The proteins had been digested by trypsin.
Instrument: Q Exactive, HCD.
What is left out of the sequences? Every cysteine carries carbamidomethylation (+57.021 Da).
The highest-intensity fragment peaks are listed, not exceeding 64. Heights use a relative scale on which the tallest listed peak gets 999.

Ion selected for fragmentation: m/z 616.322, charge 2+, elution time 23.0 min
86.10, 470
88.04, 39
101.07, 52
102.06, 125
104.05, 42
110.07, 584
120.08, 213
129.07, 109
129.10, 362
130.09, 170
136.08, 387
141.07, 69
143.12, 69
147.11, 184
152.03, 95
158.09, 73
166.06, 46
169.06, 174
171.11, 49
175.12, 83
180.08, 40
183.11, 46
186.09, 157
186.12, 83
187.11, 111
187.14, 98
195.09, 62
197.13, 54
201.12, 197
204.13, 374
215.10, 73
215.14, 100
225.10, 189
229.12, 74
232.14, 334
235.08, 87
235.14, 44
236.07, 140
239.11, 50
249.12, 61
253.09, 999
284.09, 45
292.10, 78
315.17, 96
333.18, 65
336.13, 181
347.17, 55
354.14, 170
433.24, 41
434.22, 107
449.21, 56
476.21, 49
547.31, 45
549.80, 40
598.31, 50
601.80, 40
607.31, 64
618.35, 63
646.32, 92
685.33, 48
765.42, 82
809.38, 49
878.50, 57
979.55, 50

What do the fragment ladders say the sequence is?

For precursor m/z 616.322 and charge 2+: neutral mass 1230.629 Da.

y ladder from the C-terminus, baseline water + proton = 19.018:
y1 147.11: +128.09 = K
y2 204.13: +57.02 = G
y3 333.18: +129.05 = E
y4 434.22: +101.04 = T
y5 547.31: +113.09 = L/I
y6 618.35: +71.04 = A
y7 765.42: +147.07 = F
y8 878.50: +113.08 = L/I
y9 979.55: +101.05 = T
Last y -> MH+ (whole peptide): 252.09 = possibly D + H (order not shown)

b series, N-terminal residue first, counted from a proton (1.007):
b2 253.09: +252.08 = possibly D + H (order not shown)
b3 354.14: +101.05 = T
b? 685.33: +331.19 = a gap that this step does not resolve

Putting the steps together: <gap 252.08>TLFALTEGK. This is not a full sequence. I and L are not distinguished.

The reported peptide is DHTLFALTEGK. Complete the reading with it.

The gap of 252.08 is DH, calculated 252.086.
Whole peptide: calculated 1230.624 Da, measured 1230.629.

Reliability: firm
Annotation: 253.09 = b2; 110.07 = imm(H); 86.10 = imm(L/I); 204.13 = y2; 129.10 = y1-H2O; 120.08 = imm(F); 225.10 = a2; 147.11 = y1; 336.13 = b3-H2O; 354.14 = b3; 130.09 = y1-NH3; 102.06 = imm(E); 187.11 = y2-NH3; 434.22 = y4; 215.14 = int TL; 187.14 = int TL-CO; 315.17 = y3-H2O; 235.08 = b2-H2O; 186.12 = y2-H2O; 765.42 = y7; 333.18 = y3; 607.31 = precursor-H2O 2+; 618.35 = y6; 878.50 = y8; 449.21 = b4-H2O; 197.13 = int TL-H2O; 979.55 = y9; 239.11 = int HT; 685.33 = b6; 547.31 = y5; 433.24 = int TLFA; 549.80 = y10-H2O 2+; 88.04 = a1